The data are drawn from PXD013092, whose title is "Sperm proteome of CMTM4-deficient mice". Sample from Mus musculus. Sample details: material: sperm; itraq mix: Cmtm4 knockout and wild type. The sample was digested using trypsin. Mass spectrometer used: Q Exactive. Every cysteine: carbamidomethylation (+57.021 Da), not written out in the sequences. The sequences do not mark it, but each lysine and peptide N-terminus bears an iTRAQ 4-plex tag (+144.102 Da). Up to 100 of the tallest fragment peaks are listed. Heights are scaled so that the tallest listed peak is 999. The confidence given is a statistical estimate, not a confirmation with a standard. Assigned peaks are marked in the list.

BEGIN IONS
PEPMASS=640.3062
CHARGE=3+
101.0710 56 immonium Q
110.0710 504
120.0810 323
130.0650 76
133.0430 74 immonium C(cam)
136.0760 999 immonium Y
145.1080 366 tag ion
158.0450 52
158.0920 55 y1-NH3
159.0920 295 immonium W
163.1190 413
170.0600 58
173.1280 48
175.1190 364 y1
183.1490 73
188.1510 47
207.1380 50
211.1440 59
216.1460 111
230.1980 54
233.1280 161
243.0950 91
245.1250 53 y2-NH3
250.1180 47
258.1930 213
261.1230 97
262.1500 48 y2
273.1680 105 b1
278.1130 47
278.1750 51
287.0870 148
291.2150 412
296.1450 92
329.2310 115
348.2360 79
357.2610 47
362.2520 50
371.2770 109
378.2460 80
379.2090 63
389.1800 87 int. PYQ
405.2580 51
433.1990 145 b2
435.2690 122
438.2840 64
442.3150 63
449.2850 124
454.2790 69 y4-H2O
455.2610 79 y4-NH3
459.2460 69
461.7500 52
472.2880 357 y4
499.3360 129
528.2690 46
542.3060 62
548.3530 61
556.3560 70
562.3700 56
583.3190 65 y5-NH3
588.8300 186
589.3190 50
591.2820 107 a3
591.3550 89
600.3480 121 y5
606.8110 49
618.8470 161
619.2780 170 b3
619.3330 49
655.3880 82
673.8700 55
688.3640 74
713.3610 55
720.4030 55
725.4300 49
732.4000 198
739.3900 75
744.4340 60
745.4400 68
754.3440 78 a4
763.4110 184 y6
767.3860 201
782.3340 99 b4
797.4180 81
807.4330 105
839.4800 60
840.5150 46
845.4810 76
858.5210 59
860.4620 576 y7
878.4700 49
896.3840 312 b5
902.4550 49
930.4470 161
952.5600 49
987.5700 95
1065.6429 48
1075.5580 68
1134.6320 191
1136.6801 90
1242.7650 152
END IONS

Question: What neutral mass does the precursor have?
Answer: 1917.897 Da, from (m/z − 1.00728) × 3.

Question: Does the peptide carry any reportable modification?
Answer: Modifications to report: none.

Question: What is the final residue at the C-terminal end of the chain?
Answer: Arginine, R.

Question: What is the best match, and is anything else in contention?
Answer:
- QCWYNYPYQPLSR 0.99

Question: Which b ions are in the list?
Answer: b1, b2, b3, b4 and b5.

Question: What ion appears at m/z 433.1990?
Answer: For m/z 433.1990, the assignment is b2: the first 2 residues (QC), charge 1+.

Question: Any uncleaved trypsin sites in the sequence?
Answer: Missed sites: 0.